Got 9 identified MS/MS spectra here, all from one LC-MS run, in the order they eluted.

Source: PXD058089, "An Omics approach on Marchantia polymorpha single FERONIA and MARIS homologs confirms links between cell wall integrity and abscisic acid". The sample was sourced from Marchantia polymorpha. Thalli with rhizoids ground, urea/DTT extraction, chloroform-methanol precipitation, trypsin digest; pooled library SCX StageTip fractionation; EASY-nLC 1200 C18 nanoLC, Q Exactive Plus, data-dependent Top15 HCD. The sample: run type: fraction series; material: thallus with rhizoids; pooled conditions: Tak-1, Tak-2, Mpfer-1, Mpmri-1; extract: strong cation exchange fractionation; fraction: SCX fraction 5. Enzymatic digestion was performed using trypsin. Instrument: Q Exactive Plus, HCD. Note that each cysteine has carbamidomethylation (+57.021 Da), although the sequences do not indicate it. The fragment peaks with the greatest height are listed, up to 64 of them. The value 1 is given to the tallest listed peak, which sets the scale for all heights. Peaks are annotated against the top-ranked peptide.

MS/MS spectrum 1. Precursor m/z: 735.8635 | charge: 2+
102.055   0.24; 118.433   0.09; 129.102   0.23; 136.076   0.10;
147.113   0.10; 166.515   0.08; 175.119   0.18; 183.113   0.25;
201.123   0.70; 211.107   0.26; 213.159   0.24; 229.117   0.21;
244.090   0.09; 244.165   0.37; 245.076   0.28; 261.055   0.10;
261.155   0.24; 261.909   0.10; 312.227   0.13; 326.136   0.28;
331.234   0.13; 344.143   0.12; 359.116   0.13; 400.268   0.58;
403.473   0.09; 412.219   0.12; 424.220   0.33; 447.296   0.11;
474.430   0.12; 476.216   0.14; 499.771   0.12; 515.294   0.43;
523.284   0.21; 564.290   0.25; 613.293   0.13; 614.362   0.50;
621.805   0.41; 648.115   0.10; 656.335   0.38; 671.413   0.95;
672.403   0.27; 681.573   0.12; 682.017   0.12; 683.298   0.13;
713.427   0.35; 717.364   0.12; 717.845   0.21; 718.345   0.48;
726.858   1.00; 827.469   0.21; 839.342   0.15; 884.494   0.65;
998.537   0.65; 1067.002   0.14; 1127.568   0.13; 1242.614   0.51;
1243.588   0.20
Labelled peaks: 147.113 y1, 244.165 y2, 400.268 y3, 515.294 y4, 614.362 y5, 713.427 y6, 827.469 y7, 884.494 y8, 998.537 y9, 499.771 y9++, 1127.568 y10, 564.290 y10++, 1242.614 y11, 621.805 y11++, 229.117 b2, 344.143 b3, 129.102 y1-H2O, 613.293 y11-NH3++, 211.107 b2-H2O, 326.136 b3-H2O, 839.342 b8-H2O, 102.055 a1, 201.123 a2, 726.858 parent-H2O++, 244.090 EN internal, 245.076 DE internal
ID: EVDENGNVVDRPK, probability 99%
Modified residues: none | Precursor error: +1.0 ppm | Precursor neutral mass: 1469.712 Da

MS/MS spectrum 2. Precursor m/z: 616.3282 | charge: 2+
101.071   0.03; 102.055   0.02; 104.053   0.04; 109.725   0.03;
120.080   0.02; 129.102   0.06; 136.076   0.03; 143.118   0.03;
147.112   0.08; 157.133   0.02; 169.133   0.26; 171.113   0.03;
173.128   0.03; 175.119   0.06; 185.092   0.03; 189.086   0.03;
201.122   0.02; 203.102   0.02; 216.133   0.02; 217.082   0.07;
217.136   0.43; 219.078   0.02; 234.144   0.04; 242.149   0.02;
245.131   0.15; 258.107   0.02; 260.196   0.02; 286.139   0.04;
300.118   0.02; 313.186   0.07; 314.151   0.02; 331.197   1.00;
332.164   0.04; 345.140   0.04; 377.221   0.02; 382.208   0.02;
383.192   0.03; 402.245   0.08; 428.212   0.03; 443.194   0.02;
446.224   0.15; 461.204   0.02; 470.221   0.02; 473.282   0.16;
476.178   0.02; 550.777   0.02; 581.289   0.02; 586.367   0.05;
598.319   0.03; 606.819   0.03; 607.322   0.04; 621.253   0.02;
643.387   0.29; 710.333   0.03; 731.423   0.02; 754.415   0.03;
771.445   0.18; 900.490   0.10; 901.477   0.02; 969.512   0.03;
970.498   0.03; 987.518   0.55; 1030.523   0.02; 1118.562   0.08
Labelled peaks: 175.119 y1, 402.245 y4, 473.282 y5, 586.367 y6, 643.387 y7, 771.445 y8, 900.490 y9, 987.518 y10, 1118.562 y11, 245.131 b2, 332.164 b3, 461.204 b4, 754.415 y8-NH3, 969.512 y10-H2O, 970.498 y10-NH3, 550.777 y11-H2O++, 314.151 b3-H2O, 443.194 b4-H2O, 217.136 a2, 607.322 parent-H2O++, 143.118 GI-CO internal, 171.113 GI internal, 189.086 SE-CO internal, 217.082 SE internal, 219.078 MS internal, 242.149 GIA internal, 258.107 EQ internal, 313.186 GIAA internal, 345.140 SEQ internal, 428.212 EQGI internal, 476.178 MSEQ internal, 101.071 immonium Q, 102.055 immonium E, 104.053 immonium M
ID: IMSEQGIAAGVR, probability 99%
Modified residues: none | Precursor error: +2.3 ppm | Precursor neutral mass: 1230.642 Da

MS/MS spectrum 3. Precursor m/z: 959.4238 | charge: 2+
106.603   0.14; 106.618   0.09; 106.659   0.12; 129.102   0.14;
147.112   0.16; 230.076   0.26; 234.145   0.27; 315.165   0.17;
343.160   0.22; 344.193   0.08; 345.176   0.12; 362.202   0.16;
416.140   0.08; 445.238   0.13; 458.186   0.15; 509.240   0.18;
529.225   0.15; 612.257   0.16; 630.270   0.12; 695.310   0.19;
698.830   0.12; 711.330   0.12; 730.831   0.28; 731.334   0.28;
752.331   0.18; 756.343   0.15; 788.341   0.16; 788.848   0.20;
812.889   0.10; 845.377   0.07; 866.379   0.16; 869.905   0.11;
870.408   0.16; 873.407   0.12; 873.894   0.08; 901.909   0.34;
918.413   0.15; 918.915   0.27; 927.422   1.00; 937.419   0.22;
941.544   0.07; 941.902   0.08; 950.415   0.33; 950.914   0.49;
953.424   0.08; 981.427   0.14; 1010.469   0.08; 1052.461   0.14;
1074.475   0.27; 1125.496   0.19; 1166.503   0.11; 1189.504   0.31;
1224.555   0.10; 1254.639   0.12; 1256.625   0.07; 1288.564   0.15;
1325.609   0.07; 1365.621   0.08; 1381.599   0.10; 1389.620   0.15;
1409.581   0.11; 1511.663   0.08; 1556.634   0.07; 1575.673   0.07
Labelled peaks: 147.112 y1, 234.145 y2, 362.202 y3, 509.240 y4, 695.310 y5, 752.331 y6, 866.379 y7, 937.419 y8, 1074.475 y9, 1189.504 y10, 1288.564 y11, 1389.620 y12, 730.831 y13++, 1575.673 y14, 788.341 y14++, 873.407 y16++, 901.909 y17++, 230.076 b3, 343.160 b4, 458.186 b5, 529.225 b6, 630.270 b7, 981.427 b10, 1052.461 b11, 1166.503 b12, 612.257 b13++, 1409.581 b14, 1556.634 b15, 129.102 y1-H2O, 344.193 y3-H2O, 345.176 y3-NH3, 445.238 y4-CH4SO, 1010.469 y9-CH4SO, 1125.496 y10-CH4SO, 1325.609 y12-CH4SO, 698.830 y13-CH4SO++, 756.343 y14-CH4SO++, 869.905 y17-CH4SO++, 711.330 b8-H2O, 315.165 a4, 953.424 a10, 1381.599 a14, 927.422 parent-CH4SO++, 950.415 parent-H2O++, 950.914 parent-NH3++, 731.334 y13++ isotope, 788.848 y14++ isotope, 870.408 y17-CH4SO++ isotope
ID: DGGIDATVDHANGWM[+15.9949]QSK, probability 99%
Modified residues: oxidation on M15 | Precursor error: +0.4 ppm | Precursor neutral mass: 1916.833 Da

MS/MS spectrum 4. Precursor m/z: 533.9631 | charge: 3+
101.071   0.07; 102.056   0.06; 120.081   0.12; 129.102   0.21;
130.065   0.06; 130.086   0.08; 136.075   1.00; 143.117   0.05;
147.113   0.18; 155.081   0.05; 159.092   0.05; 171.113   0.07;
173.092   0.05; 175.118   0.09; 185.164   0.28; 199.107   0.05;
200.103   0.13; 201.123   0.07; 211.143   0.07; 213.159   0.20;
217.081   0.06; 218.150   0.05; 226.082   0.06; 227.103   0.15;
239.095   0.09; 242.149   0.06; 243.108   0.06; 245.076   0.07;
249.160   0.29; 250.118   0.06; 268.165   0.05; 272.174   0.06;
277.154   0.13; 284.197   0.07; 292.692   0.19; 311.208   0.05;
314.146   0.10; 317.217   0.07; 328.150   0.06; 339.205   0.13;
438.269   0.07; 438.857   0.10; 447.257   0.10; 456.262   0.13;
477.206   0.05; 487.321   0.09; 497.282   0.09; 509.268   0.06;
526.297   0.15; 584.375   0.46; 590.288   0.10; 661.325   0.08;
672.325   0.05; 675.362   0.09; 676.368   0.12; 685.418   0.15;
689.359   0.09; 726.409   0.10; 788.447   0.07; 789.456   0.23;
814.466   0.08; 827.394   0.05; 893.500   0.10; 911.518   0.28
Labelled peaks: 147.113 y1, 317.217 y3, 487.321 y5, 584.375 y6, 292.692 y6++, 685.418 y7, 814.466 y8, 911.518 y9, 456.262 y9++, 213.159 b2, 284.197 b3, 526.297 b5, 689.359 b6, 129.102 y1-H2O, 130.086 y1-NH3, 893.500 y9-H2O, 447.257 y9-H2O++, 509.268 b5-NH3, 185.164 a2, 143.117 GL-CO internal, 155.081 PG internal, 171.113 GL internal, 199.107 TP internal, 200.103 AQ internal, 227.103 PE internal, 242.149 GLA internal, 243.108 QN internal, 268.165 PGL internal, 314.146 AQN internal, 328.150 PET internal, 339.205 PGLA internal, 438.269 PGLAV internal, 477.206 AQNY internal, 101.071 immonium Q, 102.056 immonium E, 136.075 immonium Y
ID: VLAQNYPETPGLAVK, probability 98%
Modified residues: none | Precursor error: +0.4 ppm | Precursor neutral mass: 1598.867 Da

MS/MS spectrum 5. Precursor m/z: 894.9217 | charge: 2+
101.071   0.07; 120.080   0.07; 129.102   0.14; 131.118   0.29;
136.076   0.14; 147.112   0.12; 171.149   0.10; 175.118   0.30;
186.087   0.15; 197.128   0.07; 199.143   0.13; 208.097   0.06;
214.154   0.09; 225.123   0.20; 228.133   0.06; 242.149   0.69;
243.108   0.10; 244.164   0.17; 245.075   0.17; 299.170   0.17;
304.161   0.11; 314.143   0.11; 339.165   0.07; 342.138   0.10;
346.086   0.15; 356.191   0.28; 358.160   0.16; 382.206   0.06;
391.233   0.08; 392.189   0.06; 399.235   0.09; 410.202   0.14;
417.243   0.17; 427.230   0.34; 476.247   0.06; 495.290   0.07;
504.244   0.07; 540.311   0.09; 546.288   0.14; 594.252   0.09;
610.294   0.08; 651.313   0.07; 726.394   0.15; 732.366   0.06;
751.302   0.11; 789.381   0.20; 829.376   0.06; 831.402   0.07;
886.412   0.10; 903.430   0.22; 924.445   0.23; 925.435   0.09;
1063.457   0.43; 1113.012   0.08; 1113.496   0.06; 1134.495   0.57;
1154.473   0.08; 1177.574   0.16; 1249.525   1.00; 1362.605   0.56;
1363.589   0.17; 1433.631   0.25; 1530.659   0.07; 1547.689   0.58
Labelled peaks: 175.118 y1, 304.161 y2, 417.243 y3, 546.288 y4, 732.366 y5, 789.381 y6, 903.430 y7, 1063.457 y8, 1134.495 y9, 1249.525 y10, 1362.605 y11, 1433.631 y12, 1547.689 y13, 242.149 b2, 356.191 b3, 427.230 b4, 540.311 b5, 886.412 b8, 399.235 y3-H2O, 1530.659 y13-NH3, 829.376 y14-H2O++, 225.123 b2-NH3, 339.165 b3-NH3, 410.202 b4-NH3, 214.154 a2, 186.087 NA internal, 243.108 QN internal, 299.170 NAL internal, 314.143 QNA internal, 101.071 immonium Q
ID: LQNALDACNGWELER, probability 99%
Modified residues: only the fixed ones | Precursor error: +1.5 ppm | Precursor neutral mass: 1787.829 Da

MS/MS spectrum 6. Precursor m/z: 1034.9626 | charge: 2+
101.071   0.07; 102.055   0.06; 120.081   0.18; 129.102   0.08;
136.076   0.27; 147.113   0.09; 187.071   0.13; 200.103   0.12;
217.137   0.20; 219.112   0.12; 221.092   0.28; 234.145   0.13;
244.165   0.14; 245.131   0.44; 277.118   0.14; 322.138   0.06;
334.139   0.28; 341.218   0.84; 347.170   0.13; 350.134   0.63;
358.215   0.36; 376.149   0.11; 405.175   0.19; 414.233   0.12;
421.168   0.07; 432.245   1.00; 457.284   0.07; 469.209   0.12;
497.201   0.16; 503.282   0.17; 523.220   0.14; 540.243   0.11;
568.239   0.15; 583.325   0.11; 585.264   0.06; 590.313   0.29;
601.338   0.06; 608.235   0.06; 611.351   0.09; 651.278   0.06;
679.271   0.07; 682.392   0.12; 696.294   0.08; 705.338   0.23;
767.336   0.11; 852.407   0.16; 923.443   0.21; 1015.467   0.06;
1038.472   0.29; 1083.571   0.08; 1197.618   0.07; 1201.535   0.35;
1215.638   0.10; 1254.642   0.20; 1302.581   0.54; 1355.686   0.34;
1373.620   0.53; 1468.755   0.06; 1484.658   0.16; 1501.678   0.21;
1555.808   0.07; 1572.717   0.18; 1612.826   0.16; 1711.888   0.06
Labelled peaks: 147.113 y1, 234.145 y2, 432.245 y4, 503.282 y5, 590.313 y6, 705.338 y7, 852.407 y8, 923.443 y9, 1038.472 y10, 1201.535 y11, 1302.581 y12, 1373.620 y13, 1501.678 y14, 1572.717 y15, 221.092 b2, 350.134 b3, 497.201 b4, 568.239 b5, 696.294 b6, 767.336 b7, 129.102 y1-H2O, 414.233 y4-H2O, 1484.658 y14-NH3, 679.271 b6-NH3, 322.138 a3, 469.209 a4, 540.243 a5, 187.071 GE internal, 200.103 AQ internal, 219.112 FA internal, 277.118 EF internal, 334.139 GEF internal, 347.170 FAQ internal, 405.175 GEFA internal, 421.168 AFDS internal, 101.071 immonium Q, 102.055 immonium E, 120.081 immonium F, 136.076 immonium Y
ID: YGEFAQATYDAFDSAPTSK, probability 99%
Modified residues: none | Precursor error: +2.2 ppm | Precursor neutral mass: 2067.911 Da
Probably co-isolated: MIIVGSITGNSNTVAGNVPPK (2+, m/z 1035.06): 244.165 y2, 245.131 b2, 341.218 y3, 358.215 b3, 457.284 b4, 601.338 b6, 611.351 y6, 682.392 y7, 1083.571 y11, 1197.618 y12, 1254.642 y13, 1355.686 y14, 1555.808 y16, 1612.826 y17, 1711.888 y18

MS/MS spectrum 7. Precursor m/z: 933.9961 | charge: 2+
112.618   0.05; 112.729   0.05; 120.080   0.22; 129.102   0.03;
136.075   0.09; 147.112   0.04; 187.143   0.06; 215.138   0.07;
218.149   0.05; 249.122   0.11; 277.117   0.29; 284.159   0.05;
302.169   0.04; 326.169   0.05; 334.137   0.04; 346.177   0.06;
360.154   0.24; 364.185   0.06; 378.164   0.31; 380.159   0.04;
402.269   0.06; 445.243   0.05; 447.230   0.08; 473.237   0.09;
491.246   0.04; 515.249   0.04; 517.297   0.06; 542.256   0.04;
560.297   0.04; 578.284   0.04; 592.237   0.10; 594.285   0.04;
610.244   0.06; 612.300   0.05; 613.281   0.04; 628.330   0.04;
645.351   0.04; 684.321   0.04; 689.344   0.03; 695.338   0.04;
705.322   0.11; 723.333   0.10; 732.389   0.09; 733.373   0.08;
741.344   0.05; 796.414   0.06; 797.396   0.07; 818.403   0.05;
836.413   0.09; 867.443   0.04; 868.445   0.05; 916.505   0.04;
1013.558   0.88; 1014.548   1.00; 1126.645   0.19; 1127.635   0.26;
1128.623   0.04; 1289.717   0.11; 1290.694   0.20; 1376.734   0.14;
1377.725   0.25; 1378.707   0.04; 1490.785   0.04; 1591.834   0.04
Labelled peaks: 147.112 y1, 218.149 y2, 402.269 y4, 517.297 y5, 645.351 y6, 732.389 y7, 916.505 y9, 1013.558 y10, 1126.645 y11, 1289.717 y12, 1376.734 y13, 277.117 b2, 378.164 b3, 491.246 b4, 578.284 b5, 741.344 b6, 129.102 y1-H2O, 628.330 y6-NH3, 360.154 b3-H2O, 473.237 b4-H2O, 723.333 b6-H2O, 836.413 b7-H2O, 249.122 a2, 187.143 TL-CO internal, 215.138 TL internal, 284.159 TLS-H2O internal, 302.169 TLS internal, 346.177 LSY-H2O internal, 364.185 LSY internal, 445.243 YLPA internal, 612.300 PALSQD internal, 120.080 immonium F, 136.075 immonium Y
ID: FETLSYLPALSQDALAK, probability 99%
Modified residues: none | Precursor error: +0.1 ppm | Precursor neutral mass: 1865.978 Da

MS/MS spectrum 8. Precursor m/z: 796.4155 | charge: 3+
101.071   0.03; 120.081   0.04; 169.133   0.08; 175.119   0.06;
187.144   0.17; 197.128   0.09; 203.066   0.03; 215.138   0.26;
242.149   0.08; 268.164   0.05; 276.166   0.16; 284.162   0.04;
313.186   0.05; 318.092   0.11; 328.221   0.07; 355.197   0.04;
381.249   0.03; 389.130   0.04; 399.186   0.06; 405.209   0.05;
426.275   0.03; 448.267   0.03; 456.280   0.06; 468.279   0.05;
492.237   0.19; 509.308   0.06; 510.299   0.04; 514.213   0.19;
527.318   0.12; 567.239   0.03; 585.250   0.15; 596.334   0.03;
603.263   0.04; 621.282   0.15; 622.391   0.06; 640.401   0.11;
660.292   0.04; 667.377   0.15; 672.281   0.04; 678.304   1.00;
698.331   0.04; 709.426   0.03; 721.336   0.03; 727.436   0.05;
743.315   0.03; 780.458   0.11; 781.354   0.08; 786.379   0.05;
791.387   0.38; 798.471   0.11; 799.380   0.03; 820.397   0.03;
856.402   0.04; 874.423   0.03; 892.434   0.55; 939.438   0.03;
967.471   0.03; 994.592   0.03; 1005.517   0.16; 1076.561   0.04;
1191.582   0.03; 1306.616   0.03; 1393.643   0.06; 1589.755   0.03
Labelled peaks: 175.119 y1, 276.166 y2, 405.209 y3, 492.237 y4, 621.282 y5, 678.304 y6, 791.387 y7, 892.434 y8, 1005.517 y9, 1076.561 y10, 1191.582 y11, 1306.616 y12, 1393.643 y13, 1589.755 y15, 874.423 y17++, 215.138 b2, 328.221 b3, 456.280 b4, 527.318 b5, 640.401 b6, 727.436 b7, 798.471 b8, 994.592 b10, 660.292 y6-H2O, 786.379 y15-H2O++, 197.128 b2-H2O, 509.308 b5-H2O, 622.391 b6-H2O, 709.426 b7-H2O, 780.458 b8-H2O, 187.144 a2, 203.066 SD internal, 242.149 LQ internal, 268.164 APV internal, 284.162 PVS internal, 313.186 LQA internal, 318.092 SDD internal, 355.197 SAPV internal, 389.130 SDDA internal, 399.186 PVSD internal, 514.213 PVSDD internal, 585.250 PVSDDA internal, 101.071 immonium Q
ID: TLLQALSAPVSDDALTLGESETR, probability 99%
Modified residues: none | Precursor error: +0.8 ppm | Precursor neutral mass: 2386.225 Da

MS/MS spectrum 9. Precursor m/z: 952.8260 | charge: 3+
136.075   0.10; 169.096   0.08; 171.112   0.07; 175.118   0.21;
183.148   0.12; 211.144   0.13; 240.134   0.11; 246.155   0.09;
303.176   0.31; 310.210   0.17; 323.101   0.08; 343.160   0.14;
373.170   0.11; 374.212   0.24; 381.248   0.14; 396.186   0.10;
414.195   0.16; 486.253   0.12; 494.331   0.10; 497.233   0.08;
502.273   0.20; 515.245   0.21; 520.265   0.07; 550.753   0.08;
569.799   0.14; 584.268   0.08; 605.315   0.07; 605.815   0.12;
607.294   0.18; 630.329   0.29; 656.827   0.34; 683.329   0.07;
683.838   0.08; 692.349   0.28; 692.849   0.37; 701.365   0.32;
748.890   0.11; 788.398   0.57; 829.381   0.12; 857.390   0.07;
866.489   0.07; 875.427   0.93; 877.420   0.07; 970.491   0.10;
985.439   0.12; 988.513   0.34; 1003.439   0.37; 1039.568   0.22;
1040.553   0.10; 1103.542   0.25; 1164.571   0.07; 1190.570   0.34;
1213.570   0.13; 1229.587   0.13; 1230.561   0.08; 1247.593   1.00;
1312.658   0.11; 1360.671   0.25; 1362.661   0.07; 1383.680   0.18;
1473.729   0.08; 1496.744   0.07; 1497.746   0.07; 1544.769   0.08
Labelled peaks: 175.118 y1, 246.155 y2, 303.176 y3, 374.212 y4, 502.273 y5, 630.329 y6, 701.365 y7, 788.398 y8, 875.427 y9, 988.513 y10, 1103.542 y11, 1190.570 y12, 1247.593 y13, 1360.671 y14, 343.160 b4, 414.195 b5, 515.245 b6, 1003.439 b10, 1213.570 b12, 1312.658 b13, 1383.680 b14, 970.491 y10-H2O, 486.253 y10-NH3++, 1229.587 y13-H2O, 1230.561 y13-NH3, 1039.568 y21-NH3++, 396.186 b5-H2O, 497.233 b6-H2O, 584.268 b7-H2O, 985.439 b10-H2O, 169.096 PA internal, 171.112 VA internal, 183.148 PL-CO internal, 211.144 PL internal, 240.134 PAA internal, 310.210 PLV internal, 373.170 LGSD internal, 381.248 PLVA internal, 494.331 PLVAL internal
ID: SSPAATSCIQPLVALLGSDLSSAQQAGAR, probability 99%
Modified residues: only the fixed ones | Precursor error: +4.0 ppm | Precursor neutral mass: 2855.456 Da